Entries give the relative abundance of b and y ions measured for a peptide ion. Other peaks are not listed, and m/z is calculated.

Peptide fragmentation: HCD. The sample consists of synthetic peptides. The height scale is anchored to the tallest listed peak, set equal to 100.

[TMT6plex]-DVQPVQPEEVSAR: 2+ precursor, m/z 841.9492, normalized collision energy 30
pic 175.1190 / 15 [y1]
pic 246.1561 / 3 [y2]
pic 333.1881 / 5 [y3]
pic 345.1971 / 53 [b1]
pic 432.2565 / 19 [y4]
pic 444.2656 / 46 [b2]
pic 556.2908 / 2 [y10^2]
pic 561.2991 / 15 [y5]
pic 572.3242 / 100 [b3]
pic 669.3769 / 5 [b4]
pic 690.3417 / 1 [y6]
pic 768.4453 / 20 [b5]
pic 787.3945 / 31 [y7]
pic 896.5039 / 38 [b6]
pic 915.4531 / 9 [y8]
pic 1014.5214 / 4 [y9]
pic 1111.5742 / 66 [y10]
pic 1122.5992 / 4 [b8]
pic 1239.6328 / 14 [y11]
pic 1251.6418 / 5 [b9]
pic 1338.7012 / 15 [y12]
pic 1350.7102 / 2 [b10]
pic 1508.7794 / 3 [b12]

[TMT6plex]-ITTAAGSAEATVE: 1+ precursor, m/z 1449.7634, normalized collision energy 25
pic 343.2543 / 23 [b1]
pic 444.3019 / 16 [b2]
pic 545.3496 / 24 [b3]
pic 616.3867 / 50 [b4]
pic 687.4238 / 83 [b5]
pic 744.4453 / 32 [b6]
pic 763.3469 / 2 [y8]
pic 831.4774 / 50 [b7]
pic 834.3840 / 3 [y9]
pic 902.5145 / 52 [b8]
pic 905.4211 / 3 [y10]
pic 1006.4688 / 4 [y11]
pic 1031.5570 / 99 [b9]
pic 1102.5941 / 100 [b10]
pic 1107.5165 / 6 [y12]
pic 1203.6418 / 88 [b11]
pic 1302.7102 / 80 [b12]

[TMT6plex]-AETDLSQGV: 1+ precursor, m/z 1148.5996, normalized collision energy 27
pic 301.2073 / 9 [b1]
pic 303.1663 / 1 [y3]
pic 390.1983 / 2 [y4]
pic 430.2499 / 24 [b2]
pic 531.2976 / 18 [b3]
pic 646.3245 / 100 [b4]
pic 759.4086 / 68 [b5]
pic 846.4406 / 54 [b6]
pic 848.3996 / 3 [y8]
pic 974.4992 / 62 [b7]
pic 1031.5206 / 28 [b8]

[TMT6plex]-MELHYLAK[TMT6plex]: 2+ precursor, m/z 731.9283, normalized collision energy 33
pic 361.2107 / 19 [b1]
pic 376.2757 / 100 [y1]
pic 430.7632 / 3 [y5^2]
pic 447.3128 / 41 [y2]
pic 490.2533 / 54 [b2]
pic 560.3969 / 40 [y3]
pic 603.3373 / 48 [b3]
pic 723.4603 / 55 [y4]
pic 740.3962 / 43 [b4]
pic 860.5192 / 34 [y5]
pic 903.4596 / 27 [b5]
pic 973.6032 / 19 [y6]
pic 1016.5436 / 19 [b6]
pic 1087.5808 / 14 [b7]
pic 1102.6458 / 9 [y7]

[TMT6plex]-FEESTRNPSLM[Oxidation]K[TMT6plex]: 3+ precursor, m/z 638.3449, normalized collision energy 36
pic 376.2757 / 67 [y1]
pic 377.2386 / 25 [b1]
pic 410.7436 / 25 [y5^2]
pic 490.2560 / 100 [b6^2]
pic 506.2812 / 33 [b2]
pic 523.3112 / 25 [y2]
pic 547.2774 / 100 [b7^2]
pic 635.3238 / 42 [b3]
pic 639.3198 / 25 [b9^2]
pic 639.8555 / 25 [y9^2]
pic 695.8618 / 25 [b10^2]
pic 704.3768 / 17 [y10^2]
pic 722.3558 / 25 [b4]
pic 723.4272 / 17 [y4]
pic 768.8981 / 17 [y11^2]
pic 769.3795 / 17 [b11^2]
pic 820.4800 / 25 [y5]
pic 823.4035 / 17 [b5]
pic 1536.7889 / 17 [y11]
pic 1537.7518 / 17 [b11]

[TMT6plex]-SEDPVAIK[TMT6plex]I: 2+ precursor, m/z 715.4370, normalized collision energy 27
pic 317.2022 / 4 [b1]
pic 446.2448 / 10 [b2]
pic 489.3598 / 11 [y2]
pic 561.2718 / 100 [b3]
pic 602.4438 / 6 [y3]
pic 649.8896 / 28 [b8^2]
pic 673.4810 / 7 [y4]
pic 757.3929 / 5 [b5]
pic 869.6022 / 56 [y6]
pic 941.5141 / 4 [b7]
pic 984.6291 / 4 [y7]
pic 1113.6716 / 1 [y8]

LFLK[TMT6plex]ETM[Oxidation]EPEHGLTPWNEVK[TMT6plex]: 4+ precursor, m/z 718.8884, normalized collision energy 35
pic 261.1598 / 15 [b2]
pic 366.2545 / 3 [b4^2]
pic 374.2438 / 1 [b3]
pic 376.2757 / 100 [y1]
pic 475.3441 / 60 [y2]
pic 481.2996 / 2 [b6^2]
pic 501.2845 / 3 [y6^2]
pic 534.2796 / 2 [b11^3]
pic 553.2867 / 1 [b12^3]
pic 604.3867 / 40 [y3]
pic 619.3386 / 3 [b8^2]
pic 705.3906 / 8 [y10^2]
pic 731.5017 / 5 [b4]
pic 732.3863 / 3 [b10^2]
pic 800.9158 / 9 [b11^2]
pic 818.4382 / 2 [y12^2]
pic 829.4265 / 18 [b12^2]
pic 860.5443 / 6 [b5]
pic 871.4647 / 3 [y18^3]
pic 885.9685 / 16 [b13^2]
pic 904.5090 / 13 [y5]
pic 920.4875 / 2 [y19^3]
pic 936.4924 / 18 [b14^2]
pic 961.5920 / 4 [b6]
pic 1001.5618 / 10 [y6]
pic 1135.0798 / 3 [b17^2]
pic 1237.6699 / 7 [b8]
pic 1272.7150 / 2 [y9]
pic 1463.7654 / 3 [b10]

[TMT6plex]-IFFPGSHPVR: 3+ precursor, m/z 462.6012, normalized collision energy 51
pic 175.1190 / 49 [y1]
pic 274.1874 / 6 [y2]
pic 343.2543 / 100 [b1]
pic 371.2401 / 36 [y3]
pic 490.3227 / 51 [b2]
pic 508.2990 / 3 [y4]
pic 595.3311 / 2 [y5]
pic 637.3911 / 10 [b3]
pic 652.3525 / 5 [y6]
pic 749.4053 / 2 [y7]

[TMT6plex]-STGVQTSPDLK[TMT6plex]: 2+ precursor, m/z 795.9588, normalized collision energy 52
pic 317.2022 / 83 [b1]
pic 376.2757 / 46 [y1]
pic 418.2499 / 50 [b2]
pic 445.2632 / 2 [y6^2]
pic 475.2714 / 100 [b3]
pic 489.3598 / 37 [y2]
pic 574.3398 / 33 [b4]
pic 604.3867 / 2 [y3]
pic 701.4395 / 6 [y4]
pic 702.3984 / 19 [b5]
pic 788.4716 / 1 [y5]
pic 803.4460 / 3 [b6]

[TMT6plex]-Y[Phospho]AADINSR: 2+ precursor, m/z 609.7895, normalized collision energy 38
pic 175.1190 / 38 [y1]
pic 262.1510 / 14 [y2]
pic 376.1939 / 12 [y3]
pic 473.1999 / 15 [b1]
pic 489.2780 / 80 [y4]
pic 544.2370 / 12 [b2]
pic 604.3049 / 8 [y5]
pic 615.2741 / 14 [b3]
pic 675.3420 / 3 [y6]
pic 730.3010 / 100 [b4]
pic 746.3792 / 9 [y7]
pic 843.3851 / 18 [b5]
pic 957.4280 / 10 [b6]
pic 1044.4601 / 9 [b7]

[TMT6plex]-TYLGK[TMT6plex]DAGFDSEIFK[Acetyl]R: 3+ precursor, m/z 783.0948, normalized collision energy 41
pic 175.1190 / 90 [y1]
pic 331.2179 / 51 [b1]
pic 345.2245 / 16 [y2]
pic 492.2929 / 11 [y3]
pic 494.2812 / 57 [b2]
pic 511.3260 / 7 [b5^2]
pic 568.8394 / 77 [b6^2]
pic 604.3580 / 18 [b7^2]
pic 605.3770 / 36 [y4]
pic 607.3653 / 27 [b3]
pic 632.8687 / 20 [b8^2]
pic 664.3867 / 15 [b4]
pic 763.9164 / 58 [b10^2]
pic 807.4324 / 23 [b11^2]
pic 821.4516 / 100 [y6]
pic 870.9595 / 12 [y13^2]
pic 871.9537 / 36 [b12^2]
pic 936.4785 / 8 [y7]
pic 1140.5684 / 17 [y9]
pic 1211.6055 / 50 [y10]
pic 1326.6324 / 11 [y11]